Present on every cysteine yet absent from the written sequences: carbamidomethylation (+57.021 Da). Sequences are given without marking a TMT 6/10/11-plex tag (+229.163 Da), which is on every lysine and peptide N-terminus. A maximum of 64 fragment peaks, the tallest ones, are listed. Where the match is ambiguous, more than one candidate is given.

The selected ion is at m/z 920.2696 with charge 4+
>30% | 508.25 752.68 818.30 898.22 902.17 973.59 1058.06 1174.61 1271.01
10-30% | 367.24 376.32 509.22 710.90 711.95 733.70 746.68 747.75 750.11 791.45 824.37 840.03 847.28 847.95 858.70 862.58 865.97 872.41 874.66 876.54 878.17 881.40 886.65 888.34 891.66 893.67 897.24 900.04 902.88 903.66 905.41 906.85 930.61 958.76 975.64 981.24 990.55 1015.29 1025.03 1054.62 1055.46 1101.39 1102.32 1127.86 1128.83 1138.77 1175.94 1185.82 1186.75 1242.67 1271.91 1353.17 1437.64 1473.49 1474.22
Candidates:
- YDPSIGIYGLDFYVVLGRPGFSIADKK: secure
Modifications: only the fixed ones
Precursor mass error: +0.4 ppm
Intensity explained: 37%
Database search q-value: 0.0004
Protein match: Large ribosomal subunit protein uL5 (RPL11, P62913)
Taxon: Homo sapiens
Peak identities: 1058.06: y25^3; 508.25: b2; 752.68: y16^3; 973.59: y14^2; 1271.01: y19^2; 902.17: y20^3; 975.64: b7; 1054.62: y15^2; 862.58: b6; 733.70: y2; 1138.77: b8; 1242.67: y18^2; 509.22: b2+i; 858.70: b13-H2O^2; 376.32: y1; 1185.82: y17^2; 1473.49: b25^2; 1437.64: y22^2

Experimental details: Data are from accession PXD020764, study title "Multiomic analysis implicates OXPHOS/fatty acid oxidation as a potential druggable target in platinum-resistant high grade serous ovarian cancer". The biological material was derived from Homo sapiens. Digestion was done with trypsin. Recorded with CID fragmentation (instrument: Orbitrap Fusion). MS2 resolution: low (0.5 m/z tolerance).